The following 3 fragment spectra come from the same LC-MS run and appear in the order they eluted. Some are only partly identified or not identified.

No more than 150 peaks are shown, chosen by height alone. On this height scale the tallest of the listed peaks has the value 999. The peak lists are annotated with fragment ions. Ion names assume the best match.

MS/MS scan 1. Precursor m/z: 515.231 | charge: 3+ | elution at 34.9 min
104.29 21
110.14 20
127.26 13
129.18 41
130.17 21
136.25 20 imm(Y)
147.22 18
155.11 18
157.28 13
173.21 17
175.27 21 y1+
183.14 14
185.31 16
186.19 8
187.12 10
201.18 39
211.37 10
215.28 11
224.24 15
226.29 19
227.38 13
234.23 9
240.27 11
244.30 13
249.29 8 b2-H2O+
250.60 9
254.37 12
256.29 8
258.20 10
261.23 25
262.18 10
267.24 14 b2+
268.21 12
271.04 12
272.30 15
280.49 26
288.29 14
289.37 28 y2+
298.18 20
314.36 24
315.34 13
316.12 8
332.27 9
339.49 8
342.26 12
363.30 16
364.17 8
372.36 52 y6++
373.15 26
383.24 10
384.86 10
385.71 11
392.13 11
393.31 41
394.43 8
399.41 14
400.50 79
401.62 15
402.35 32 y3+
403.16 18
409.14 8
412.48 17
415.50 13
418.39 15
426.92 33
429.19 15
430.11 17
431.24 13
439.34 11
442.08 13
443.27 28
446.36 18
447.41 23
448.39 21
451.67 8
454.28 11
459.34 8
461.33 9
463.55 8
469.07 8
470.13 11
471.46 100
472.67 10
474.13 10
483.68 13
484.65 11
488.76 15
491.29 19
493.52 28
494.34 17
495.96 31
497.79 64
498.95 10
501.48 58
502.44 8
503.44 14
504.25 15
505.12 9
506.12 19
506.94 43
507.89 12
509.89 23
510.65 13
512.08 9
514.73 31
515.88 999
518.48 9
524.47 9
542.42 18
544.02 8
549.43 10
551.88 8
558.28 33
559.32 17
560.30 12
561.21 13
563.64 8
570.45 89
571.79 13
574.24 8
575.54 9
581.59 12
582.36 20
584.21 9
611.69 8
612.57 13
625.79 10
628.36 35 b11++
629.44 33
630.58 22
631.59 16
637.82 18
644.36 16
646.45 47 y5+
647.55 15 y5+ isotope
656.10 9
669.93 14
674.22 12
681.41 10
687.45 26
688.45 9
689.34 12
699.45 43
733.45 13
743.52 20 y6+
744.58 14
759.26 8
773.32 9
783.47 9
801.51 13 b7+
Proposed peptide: HEYQAN(deam)GPEDLNR
Posterior probability: 0.90
Next best: HEYQ(deam)ANGPEDLNR - 0.05
Calculated monoisotopic mass: 1542.6699 Da | Share of listed intensity explained: 8% | Protein's organism: Mus musculus

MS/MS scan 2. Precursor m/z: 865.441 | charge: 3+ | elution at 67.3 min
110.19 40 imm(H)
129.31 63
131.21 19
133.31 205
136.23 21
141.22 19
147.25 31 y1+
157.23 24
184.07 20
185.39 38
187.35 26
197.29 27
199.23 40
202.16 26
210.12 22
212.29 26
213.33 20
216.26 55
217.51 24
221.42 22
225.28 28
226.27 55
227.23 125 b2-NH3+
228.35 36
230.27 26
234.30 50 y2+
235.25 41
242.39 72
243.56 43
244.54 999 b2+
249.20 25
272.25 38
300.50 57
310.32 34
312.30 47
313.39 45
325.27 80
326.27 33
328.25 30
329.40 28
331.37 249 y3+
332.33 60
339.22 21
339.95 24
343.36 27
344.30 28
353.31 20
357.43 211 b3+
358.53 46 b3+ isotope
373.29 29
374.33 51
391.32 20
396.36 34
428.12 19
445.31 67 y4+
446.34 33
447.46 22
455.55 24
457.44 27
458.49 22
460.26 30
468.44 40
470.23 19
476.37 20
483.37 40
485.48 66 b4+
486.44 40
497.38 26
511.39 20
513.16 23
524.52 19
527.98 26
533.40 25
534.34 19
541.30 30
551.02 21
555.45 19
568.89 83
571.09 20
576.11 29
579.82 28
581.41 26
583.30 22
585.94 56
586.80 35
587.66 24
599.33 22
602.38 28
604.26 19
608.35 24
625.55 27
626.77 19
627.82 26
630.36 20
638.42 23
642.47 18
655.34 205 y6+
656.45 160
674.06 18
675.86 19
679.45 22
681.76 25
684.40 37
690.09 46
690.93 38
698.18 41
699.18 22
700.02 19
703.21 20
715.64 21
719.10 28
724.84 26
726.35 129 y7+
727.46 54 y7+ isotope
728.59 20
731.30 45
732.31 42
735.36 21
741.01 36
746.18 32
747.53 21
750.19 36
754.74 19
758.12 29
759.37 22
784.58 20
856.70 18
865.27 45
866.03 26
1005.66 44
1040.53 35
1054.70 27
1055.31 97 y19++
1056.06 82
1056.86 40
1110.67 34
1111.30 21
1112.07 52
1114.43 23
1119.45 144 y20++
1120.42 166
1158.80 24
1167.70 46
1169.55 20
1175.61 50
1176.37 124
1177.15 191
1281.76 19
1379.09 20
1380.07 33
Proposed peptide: DQLQTFSEEHPVLLTEAPLNPSK with an M+1 precursor
Posterior probability: 0.40
Next best: DQLQ(deam)TFSEEHPVLLTEAPLNPSK - 0.40

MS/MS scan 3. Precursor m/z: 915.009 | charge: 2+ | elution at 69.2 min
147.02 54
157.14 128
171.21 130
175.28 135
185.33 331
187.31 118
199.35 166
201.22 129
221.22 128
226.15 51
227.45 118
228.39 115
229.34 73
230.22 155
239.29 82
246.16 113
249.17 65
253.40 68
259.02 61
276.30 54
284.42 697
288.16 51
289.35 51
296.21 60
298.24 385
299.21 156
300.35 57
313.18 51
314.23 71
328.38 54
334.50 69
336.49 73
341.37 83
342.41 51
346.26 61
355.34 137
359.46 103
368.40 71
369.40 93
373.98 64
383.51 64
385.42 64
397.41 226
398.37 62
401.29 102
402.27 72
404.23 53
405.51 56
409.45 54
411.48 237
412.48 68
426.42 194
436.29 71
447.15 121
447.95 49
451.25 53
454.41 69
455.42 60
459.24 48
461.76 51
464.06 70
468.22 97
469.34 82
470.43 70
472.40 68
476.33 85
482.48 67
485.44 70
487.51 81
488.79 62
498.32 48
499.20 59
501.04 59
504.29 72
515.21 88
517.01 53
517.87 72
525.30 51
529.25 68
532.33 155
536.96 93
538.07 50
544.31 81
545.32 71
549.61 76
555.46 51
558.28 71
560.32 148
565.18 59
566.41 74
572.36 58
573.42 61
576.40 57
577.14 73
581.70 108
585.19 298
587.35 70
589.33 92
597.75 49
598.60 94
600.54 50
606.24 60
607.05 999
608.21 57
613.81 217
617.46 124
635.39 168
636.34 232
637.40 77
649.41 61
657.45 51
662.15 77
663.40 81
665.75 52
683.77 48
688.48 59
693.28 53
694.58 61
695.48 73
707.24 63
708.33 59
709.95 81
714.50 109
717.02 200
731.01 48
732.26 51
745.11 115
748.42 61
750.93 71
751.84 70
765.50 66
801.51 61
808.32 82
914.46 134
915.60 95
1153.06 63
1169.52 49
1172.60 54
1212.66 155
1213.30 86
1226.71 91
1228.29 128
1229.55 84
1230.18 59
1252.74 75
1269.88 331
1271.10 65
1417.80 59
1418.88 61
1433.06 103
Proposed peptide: unidentified

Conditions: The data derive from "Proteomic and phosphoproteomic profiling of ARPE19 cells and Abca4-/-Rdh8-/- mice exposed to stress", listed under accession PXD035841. Species listed for the study: Homo sapiens and Mus musculus. The sample: genotype: Abca4-/-Rdh8-/- double knockout; material: retina. Proteolysis was carried out with trypsin. Precursors were fragmented using HCD; instrument: Orbitrap Fusion Lumos. MS2 resolution: low (0.5 m/z tolerance).